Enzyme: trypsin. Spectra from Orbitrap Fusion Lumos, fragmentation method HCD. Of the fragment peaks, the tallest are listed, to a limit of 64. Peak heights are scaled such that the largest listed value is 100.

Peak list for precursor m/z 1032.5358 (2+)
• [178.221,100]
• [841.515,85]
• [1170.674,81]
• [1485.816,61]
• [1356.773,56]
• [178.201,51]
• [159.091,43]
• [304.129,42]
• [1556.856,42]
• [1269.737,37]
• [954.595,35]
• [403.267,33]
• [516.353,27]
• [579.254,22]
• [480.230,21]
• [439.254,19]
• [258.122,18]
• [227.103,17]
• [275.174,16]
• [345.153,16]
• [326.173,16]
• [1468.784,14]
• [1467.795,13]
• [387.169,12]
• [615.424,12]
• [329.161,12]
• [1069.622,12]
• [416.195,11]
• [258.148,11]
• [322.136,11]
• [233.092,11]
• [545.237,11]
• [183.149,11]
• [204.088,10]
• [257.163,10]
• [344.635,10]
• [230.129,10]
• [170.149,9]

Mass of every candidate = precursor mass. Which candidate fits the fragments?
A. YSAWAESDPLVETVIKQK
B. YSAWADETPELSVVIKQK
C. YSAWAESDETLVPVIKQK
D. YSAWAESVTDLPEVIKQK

D - YSAWAESVTDLPEVIKQK. b and y ions that find a matching peak: 10 for A, 8 for B, 10 for C and 14 for D.

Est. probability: 0.99
Fragment ions: 159.09 [W immonium]; 227.10 [internal-PE]; 230.13 [internal-AW-CO]; 233.09 [b2-H2O+]; 257.16 [y2-H2O+]; 258.12 [internal-AW]; 258.15 [y2-NH3+]; 275.17 [y2+]; 304.13 [b3-H2O+]; 322.14 [b3+]; 326.17 [internal-DLP]; 329.16 [internal-AWA]; 345.15 [internal-SAW]; 387.17 [internal-WAE]; 403.27 [y3+]; 416.20 [internal-SAWA]; 439.25 [internal-LPEV]; 516.35 [y4+]; 579.25 [b5+]; 615.42 [y5+]; 841.52 [y7+]; 954.60 [y8+]; 1069.62 [y9+]; 1170.67 [y10+]; 1269.74 [y11+]; 1356.77 [y12+]; 1467.80 [y13-H2O+]; 1468.78 [y13-NH3+]; 1485.82 [y13+]; 1556.86 [y14+]